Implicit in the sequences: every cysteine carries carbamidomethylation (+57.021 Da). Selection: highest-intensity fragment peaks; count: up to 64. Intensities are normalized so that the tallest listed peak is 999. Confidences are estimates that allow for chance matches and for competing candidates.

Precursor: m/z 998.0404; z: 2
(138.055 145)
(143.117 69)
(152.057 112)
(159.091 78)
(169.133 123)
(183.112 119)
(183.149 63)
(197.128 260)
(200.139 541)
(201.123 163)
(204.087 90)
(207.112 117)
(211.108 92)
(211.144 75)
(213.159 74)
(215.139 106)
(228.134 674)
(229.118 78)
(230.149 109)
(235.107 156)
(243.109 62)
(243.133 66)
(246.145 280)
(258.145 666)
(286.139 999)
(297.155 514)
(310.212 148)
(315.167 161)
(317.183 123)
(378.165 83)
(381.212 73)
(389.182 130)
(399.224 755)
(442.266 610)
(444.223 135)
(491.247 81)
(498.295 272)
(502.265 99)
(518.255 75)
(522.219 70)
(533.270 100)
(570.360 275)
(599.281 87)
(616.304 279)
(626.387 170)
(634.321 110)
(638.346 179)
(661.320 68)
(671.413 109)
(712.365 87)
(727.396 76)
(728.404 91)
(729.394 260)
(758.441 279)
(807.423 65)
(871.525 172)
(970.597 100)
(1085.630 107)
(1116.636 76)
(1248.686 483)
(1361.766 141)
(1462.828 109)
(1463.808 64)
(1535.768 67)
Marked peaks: y2 at 246.145, y4 at 442.266, y5 at 570.360, y6 at 671.413, y7 at 758.441, y8 at 871.525, y9 at 970.597, y10 at 1085.630, y11 at 1248.686, y12 at 1361.766, y13 at 1462.828, b2 at 228.134, b3 at 315.167, b5 at 533.270, b6 at 634.321, y2-NH3 at 229.118, b2-NH3 at 211.108, b3-H2O at 297.155, b4-H2O at 444.223, b6-H2O at 616.304, b7-H2O at 729.394, a2 at 200.139, internal-PV-CO at 169.133, internal-LS-H2O at 183.112, internal-PV at 197.128, internal-LS at 201.123, internal-SF-CO at 207.112, internal-VL at 213.159, internal-TI at 215.139, internal-TK at 230.149, internal-SF at 235.107, internal-PVL at 310.212, internal-STK at 317.183, internal-YDV at 378.165, internal-IYDV at 491.247
Top candidate: NLSFATIYDVLSTKPVLN [near certain]
Elemental formula: C92H147N21O28 | Theoretical neutral mass: 1994.0724 Da | Precursor error: -3.1 ppm | Matched intensity: 60% | Backbone bonds with an ion: 13 of 17 | From protein: Acid ceramidase (Asah1, Q9WV54) | Protein's organism: Mus musculus | Neutral mass: 1994.066 Da | Peptide ends: one end was not made by the enzyme

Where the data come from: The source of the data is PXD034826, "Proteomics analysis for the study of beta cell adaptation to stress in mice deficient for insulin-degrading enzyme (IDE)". Sample from Mus musculus. Conditions of this sample: strain: NOD; material: pancreatic islets. The digestion used trypsin. For these measurements the instrument was timsTOF. Peaks come from MaxQuant's processed lists, in which most multiply charged fragments are given as 1+.